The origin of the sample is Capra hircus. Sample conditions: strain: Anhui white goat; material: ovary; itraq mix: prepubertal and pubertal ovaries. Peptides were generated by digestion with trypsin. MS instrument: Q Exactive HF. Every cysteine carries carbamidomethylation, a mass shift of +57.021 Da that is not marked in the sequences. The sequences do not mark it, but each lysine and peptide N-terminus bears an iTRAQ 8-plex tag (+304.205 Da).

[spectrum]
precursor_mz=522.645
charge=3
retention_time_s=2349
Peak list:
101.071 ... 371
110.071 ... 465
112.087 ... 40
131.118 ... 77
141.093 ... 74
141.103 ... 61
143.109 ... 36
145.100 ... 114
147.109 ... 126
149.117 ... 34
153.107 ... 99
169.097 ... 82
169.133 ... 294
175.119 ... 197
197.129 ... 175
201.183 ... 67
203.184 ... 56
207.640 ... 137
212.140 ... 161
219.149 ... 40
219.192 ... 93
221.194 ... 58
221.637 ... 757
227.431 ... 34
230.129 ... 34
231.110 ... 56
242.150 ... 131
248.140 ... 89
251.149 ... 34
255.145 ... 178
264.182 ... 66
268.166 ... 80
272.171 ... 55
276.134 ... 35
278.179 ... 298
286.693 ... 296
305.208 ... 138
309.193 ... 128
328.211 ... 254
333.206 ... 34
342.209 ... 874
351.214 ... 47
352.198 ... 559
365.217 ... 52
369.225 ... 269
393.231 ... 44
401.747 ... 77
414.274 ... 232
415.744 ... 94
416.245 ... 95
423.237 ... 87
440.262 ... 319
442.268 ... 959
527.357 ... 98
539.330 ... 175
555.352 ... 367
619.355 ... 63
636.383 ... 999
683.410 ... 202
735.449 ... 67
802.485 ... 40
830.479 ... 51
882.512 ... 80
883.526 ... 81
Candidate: HLQFVPVAPPR as its M+1 isotope (90%); or HIAGFWVK (5%)
More than one peptide fits the precursor and some of the fragments.
Share of listed intensity explained: 79%
Fragment annotation, taking the likeliest candidate: 175.119 is y1 +R, 272.171 is y2 +P, 369.225 is y3 +P, 440.262 is y4 +A, 539.330 is y5 +V, 636.383 is y6 +P, 735.449 is y7 +V, 882.512 is y8 +F, 442.268 is b1 +H, 221.637 is b1^2, 555.352 is b2 +L, 278.179 is b2^2, 683.410 is b3 +Q, 342.209 is b3^2, 830.479 is b4 +F, 415.744 is b4^2, 255.145 is y2-17, 351.214 is y3-18, 352.198 is y3-17, 423.237 is y4-17, 619.355 is y6-17, 333.206 is b3-18^2, 414.274 is a1, 527.357 is a2, 802.485 is a4, 141.103 is internal AP-28, 169.097 is internal AP, 169.133 is internal VP-28, 197.129 is internal VP, 242.150 is internal LQ, 248.140 is internal QF-28, 268.166 is internal PVA, 276.134 is internal QF, 365.217 is internal PVAP, 101.071 is Imm-Q, 110.071 is Imm-H, 112.087 is Imm-R-17, 416.245 is b4^2 iso1